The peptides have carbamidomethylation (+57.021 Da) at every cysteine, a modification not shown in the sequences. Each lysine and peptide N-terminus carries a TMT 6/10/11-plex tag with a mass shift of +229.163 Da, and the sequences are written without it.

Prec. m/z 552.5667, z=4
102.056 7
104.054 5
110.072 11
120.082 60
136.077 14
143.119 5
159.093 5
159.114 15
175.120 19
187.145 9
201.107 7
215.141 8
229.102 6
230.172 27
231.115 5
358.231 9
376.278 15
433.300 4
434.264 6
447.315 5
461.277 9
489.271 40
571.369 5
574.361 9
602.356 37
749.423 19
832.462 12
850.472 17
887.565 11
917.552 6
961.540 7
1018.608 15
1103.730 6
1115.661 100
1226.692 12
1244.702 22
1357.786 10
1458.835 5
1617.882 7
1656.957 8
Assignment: AGMIFTIEPMINAGKR (99%)
Chemical formula: C93[13C]8H169N23[15N]2O25S2
Theoretical neutral mass: 2206.2372 Da
Error: +0.2 ppm
Intensity explained: 79%
Backbone bonds with an ion: 10 of 15
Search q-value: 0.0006
Taxon: Cupriavidus necator
Marked peaks:
imm. E: 102.056
imm. M: 104.054
imm. F: 120.082
y1: 175.120
internal-TI-CO: 187.145
internal-PM-CO: 201.107
internal-TI: 215.141
internal-PM: 229.102
whole tag: 230.172
b2: 358.231
a3: 461.277
b3: 489.271
a4: 574.361
b4: 602.356
b5: 749.423
b6-H2O: 832.462
b6: 850.472
y6: 887.565
y7: 1018.608
y8: 1115.661
y9-H2O: 1226.692
y9: 1244.702
y10: 1357.786
y11: 1458.835

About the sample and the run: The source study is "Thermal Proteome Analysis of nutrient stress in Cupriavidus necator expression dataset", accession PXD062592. The sample analysed here came from Cupriavidus necator H16. Sample details: strain: H16; material: cells. Proteins were proteolysed with trypsin. Mass spectrometer used: Q Exactive. These are deconvoluted peaks, so an ion of higher charge, the precursor included, can appear at its 1+ m/z.